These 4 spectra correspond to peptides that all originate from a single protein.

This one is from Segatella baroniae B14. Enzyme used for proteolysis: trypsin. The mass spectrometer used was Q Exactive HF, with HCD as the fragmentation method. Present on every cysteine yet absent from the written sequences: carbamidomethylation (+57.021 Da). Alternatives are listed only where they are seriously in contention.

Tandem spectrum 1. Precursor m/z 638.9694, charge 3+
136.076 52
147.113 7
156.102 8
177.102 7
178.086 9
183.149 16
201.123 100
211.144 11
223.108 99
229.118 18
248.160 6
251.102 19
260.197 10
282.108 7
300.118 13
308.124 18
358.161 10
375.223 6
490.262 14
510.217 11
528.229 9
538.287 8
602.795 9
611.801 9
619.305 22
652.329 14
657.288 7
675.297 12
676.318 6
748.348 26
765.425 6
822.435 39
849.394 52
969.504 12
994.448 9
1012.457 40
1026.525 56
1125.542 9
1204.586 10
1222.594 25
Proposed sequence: DIESTFPLYTEENQTK (0.99)
Assignments:
201.123	a2
849.394	y7
136.076	immonium Y
1012.457	y8
748.348	y6
1222.594	y10
619.305	y5
229.118	b2
183.149	internal PL-CO
490.262	y4
675.297	b6-H2O
211.144	internal PL
1204.586	y10-H2O
358.161	b3
528.229	b5-H2O
994.448	y8-H2O
1125.542	y9
602.795	y10-H2O(2+)
611.801	y10(2+)
147.113	y1
248.160	y2
Likely interfering peptide: SYGFGLNYDLK, charge 2, m/z 638.81; its peaks: b2 251.102, y2 260.197, b3 308.124, y3 375.223, y4 538.287, y5 652.329, y7 822.435, y8 969.504, y9 1026.525

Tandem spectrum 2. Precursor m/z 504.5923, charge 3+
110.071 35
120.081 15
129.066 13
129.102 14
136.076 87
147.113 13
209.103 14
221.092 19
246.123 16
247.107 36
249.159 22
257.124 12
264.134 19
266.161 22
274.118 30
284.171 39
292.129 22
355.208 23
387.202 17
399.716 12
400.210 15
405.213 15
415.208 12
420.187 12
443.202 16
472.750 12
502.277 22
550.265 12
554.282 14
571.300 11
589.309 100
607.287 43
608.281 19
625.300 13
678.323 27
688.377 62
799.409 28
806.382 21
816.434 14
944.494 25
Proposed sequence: QYIYGAQVSFAHK (0.99)
Assignments:
589.309	y5
136.076	immonium Y
688.377	y6
607.287	b5-H2O
284.171	y2
110.071	immonium H
274.118	b2-H2O
799.409	y7-NH3
678.323	b6-H2O
944.494	y9
355.208	y3
266.161	y2-H2O
502.277	y4
292.129	b2
806.382	b7-H2O
221.092	internal YG
264.134	a2
387.202	b3-H2O
443.202	internal SFAH
400.210	y7-NH3(2+)
405.213	b3
120.081	immonium F
129.102	y1-H2O
554.282	y10(2+)
816.434	y7
209.103	internal AH
147.113	y1
625.300	b5
129.066	internal GA
472.750	y9(2+)
399.716	y7-H2O(2+)
420.187	internal YGAQ
257.124	internal GAQ
550.265	b4-H2O
571.300	y5-H2O

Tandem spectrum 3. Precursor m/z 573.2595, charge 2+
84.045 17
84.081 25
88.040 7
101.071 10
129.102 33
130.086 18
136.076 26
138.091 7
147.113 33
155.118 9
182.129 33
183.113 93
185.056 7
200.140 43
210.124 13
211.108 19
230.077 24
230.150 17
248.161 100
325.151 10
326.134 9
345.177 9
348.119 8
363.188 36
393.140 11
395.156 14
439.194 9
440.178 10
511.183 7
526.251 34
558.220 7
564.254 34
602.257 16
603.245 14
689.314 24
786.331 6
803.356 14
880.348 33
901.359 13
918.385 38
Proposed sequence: QVDNYYDTK (0.99)
Assignments:
248.161	y2
200.140	a2
918.385	y7
363.188	y3
526.251	y4
564.254	p-H2O(2+)
129.102	y1-H2O
880.348	b7-H2O
147.113	y1
136.076	immonium Y
84.081	immonium K-NH3
230.077	internal DN
689.314	y5
211.108	b2-NH3
130.086	y1-NH3
230.150	y2-H2O
84.045	immonium Q-NH3
602.257	b5-H2O
603.245	b5-NH3
803.356	y6
901.359	y7-NH3
210.124	b2-H2O
393.140	internal DNY
440.178	b4-NH3
101.071	a1
325.151	b3-H2O
439.194	b4-H2O
326.134	b3-NH3
345.177	y3-H2O
88.040	immonium D
786.331	y6-NH3

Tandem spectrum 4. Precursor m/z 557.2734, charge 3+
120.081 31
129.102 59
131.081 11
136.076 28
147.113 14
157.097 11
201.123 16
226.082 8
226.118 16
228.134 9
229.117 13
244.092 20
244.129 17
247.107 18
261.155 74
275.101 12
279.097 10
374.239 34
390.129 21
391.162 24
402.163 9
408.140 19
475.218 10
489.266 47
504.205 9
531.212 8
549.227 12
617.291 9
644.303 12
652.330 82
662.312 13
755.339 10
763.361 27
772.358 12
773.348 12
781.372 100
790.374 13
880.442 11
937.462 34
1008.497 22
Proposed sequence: GTNEFLAGVEYDINK (0.99)
Assignments:
781.372	y6
652.330	y5
261.155	y2
129.102	y1-H2O
489.266	y4
374.239	y3
937.462	y8
120.081	immonium F
136.076	immonium Y
763.361	y6-H2O
391.162	internal NEF
1008.497	y9
390.129	internal EYD-H2O
244.092	internal NE
408.140	internal EYD
244.129	y2-NH3
201.123	internal VE-CO
147.113	y1
790.374	b8
229.117	internal VE
662.312	b6
549.227	b5
772.358	b8-H2O
773.348	b8-NH3
644.303	b6-H2O
157.097	internal GV
880.442	y7
131.081	y2(2+)
279.097	internal YD
402.163	b4
228.134	internal IN
226.082	internal NE-H2O

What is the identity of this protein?
Outer membrane protein transport protein (Ompp1/fadl/todx) (PBR_1255, D8DTK4).

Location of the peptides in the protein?
DIESTFPLYTEENQTK (58-73), QYIYGAQVSFAHK (151-163), GTNEFLAGVEYDINK (321-335), QVDNYYDTK (396-404).

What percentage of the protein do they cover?
The coverage comes to 53 of 426 residues, or 12%.